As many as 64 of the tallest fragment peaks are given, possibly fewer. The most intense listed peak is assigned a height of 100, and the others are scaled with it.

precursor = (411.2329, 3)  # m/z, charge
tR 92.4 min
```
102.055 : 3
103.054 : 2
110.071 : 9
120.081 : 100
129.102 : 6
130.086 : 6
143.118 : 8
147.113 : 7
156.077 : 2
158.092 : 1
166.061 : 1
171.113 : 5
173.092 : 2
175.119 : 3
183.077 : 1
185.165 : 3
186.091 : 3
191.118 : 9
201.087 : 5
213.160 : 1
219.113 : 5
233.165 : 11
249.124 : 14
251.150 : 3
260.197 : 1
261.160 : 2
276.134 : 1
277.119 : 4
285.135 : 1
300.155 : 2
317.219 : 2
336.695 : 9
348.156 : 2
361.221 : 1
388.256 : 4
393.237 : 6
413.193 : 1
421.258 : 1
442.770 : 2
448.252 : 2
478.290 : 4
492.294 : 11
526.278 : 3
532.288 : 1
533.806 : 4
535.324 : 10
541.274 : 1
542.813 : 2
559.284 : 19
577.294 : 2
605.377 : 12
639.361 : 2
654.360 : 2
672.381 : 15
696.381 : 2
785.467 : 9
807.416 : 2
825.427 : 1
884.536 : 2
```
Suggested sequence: FEAVIHFAGLK
Estimated confidence: 0.99
Other candidates: none close
Modifications: none; Formula: C60H90N14O14; Calculated monoisotopic mass: 1230.6761 Da; Error: +0.6 ppm; Intensity explained: 76%; Backbone bonds with an ion: 10 of 10; Precursor neutral mass: 1230.677 Da
Labelled peaks:
| m/z | ion |
|---|---|
| 120.081 | immonium F |
| 672.381 | y6 |
| 249.124 | a2 |
| 535.324 | y5 |
| 336.695 | y6²⁺ |
| 785.467 | y7 |
| 110.071 | immonium H |
| 191.118 | internal FA-CO |
| 143.118 | internal AV-CO |
| 147.113 | y1 |
| 129.102 | y1-H2O |
| 130.086 | y1-NH3 |
| 393.237 | y7²⁺ |
| 219.113 | internal FA |
| 201.087 | internal EA |
| 171.113 | internal AV |
| 388.256 | y4 |
| 277.119 | b2 |
| 478.290 | y9²⁺ |
| 533.806 | y10-H2O²⁺ |
| 102.055 | immonium E |
| 251.150 | internal IH |
| 185.165 | internal VI-CO |
| 173.092 | internal EA-CO |
| 442.770 | y8²⁺ |
| 300.155 | internal EAV |
| 884.536 | y8 |
| 542.813 | y10²⁺ |
| 317.219 | y3 |
| 348.156 | b3 |
| 183.077 | internal EA-H2O |
| 276.134 | internal FAG |
| 413.193 | internal HFAG |
| 285.135 | internal HF |
| 260.197 | y2 |
| 421.258 | internal AVIH |
| 213.160 | internal VI |

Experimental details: Conditions of this sample: organism: Phelipanche ramosa; material: seeds. Protein cleavage by trypsin. Instrument = Orbitrap Exploris 240; fragmentation = HCD.